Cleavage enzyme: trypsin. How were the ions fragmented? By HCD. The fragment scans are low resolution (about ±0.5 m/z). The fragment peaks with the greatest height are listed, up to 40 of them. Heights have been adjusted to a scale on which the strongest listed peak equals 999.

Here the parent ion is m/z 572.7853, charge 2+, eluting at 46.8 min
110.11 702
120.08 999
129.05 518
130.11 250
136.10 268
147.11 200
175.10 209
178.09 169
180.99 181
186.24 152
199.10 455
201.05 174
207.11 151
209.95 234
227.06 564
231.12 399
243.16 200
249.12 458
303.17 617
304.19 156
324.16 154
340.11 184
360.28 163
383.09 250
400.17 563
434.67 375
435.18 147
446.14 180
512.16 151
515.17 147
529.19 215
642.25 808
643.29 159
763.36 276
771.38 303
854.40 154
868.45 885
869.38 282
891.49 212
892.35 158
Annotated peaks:
F immonium	120.08
y7	868.45
y5	642.25
y2	303.17
y3	400.17
a2	249.12
y7++	434.67
y6	771.38
y7 isotope	869.38
y3-NH3	383.09
y4	529.19
y1	175.10
y5 isotope	643.29
Proposed peptide: EFPELEPQR [0.99]
Elemental formula: C51H77N13O17; Precursor error: +0.0 ppm; Explained intensity: 48%; Cleavages seen: 7 of 8; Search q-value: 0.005; Stretches of unproven order: E1-F2